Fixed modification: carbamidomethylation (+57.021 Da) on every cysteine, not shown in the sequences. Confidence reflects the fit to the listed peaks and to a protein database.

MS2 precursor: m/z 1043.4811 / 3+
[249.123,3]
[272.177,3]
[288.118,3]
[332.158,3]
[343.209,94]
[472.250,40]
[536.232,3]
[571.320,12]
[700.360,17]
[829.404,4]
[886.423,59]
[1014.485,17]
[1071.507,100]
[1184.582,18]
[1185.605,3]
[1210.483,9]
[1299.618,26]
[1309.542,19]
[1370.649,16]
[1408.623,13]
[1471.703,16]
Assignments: int TF 249.123, a2 272.177, int TAD 288.118, y3 343.209, y4 472.250, y5 571.320, y6 700.360, y7 829.404, y8 886.423, y9 1014.485, y10 1071.507, y11 1184.582, b9 1210.483, y12 1299.618, b10 1309.542, y13 1370.649, b11 1408.623, y14 1471.703
ID: WLQDTYNCEVVTFTADLGQGEEVEPAR picked at isotope +1
Certainty: 90%
Intensity explained: 98%
Cleavages seen: 15 of 26
Neutral mass: 3127.421 Da (M+1 peak)

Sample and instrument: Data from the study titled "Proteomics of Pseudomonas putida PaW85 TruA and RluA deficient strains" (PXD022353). The sample material stems from Pseudomonas putida KT2440. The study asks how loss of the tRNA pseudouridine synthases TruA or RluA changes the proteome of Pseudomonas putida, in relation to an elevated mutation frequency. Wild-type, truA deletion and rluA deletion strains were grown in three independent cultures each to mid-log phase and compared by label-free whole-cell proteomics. Conditions of this sample: strain: PaW85 (KT2440 isogenic); material: whole cells; genotype: wild type; medium: M9 glucose + casamino acids; time: mid-log phase. Proteins were digested with trypsin. The peptides were measured on LTQ Orbitrap XL.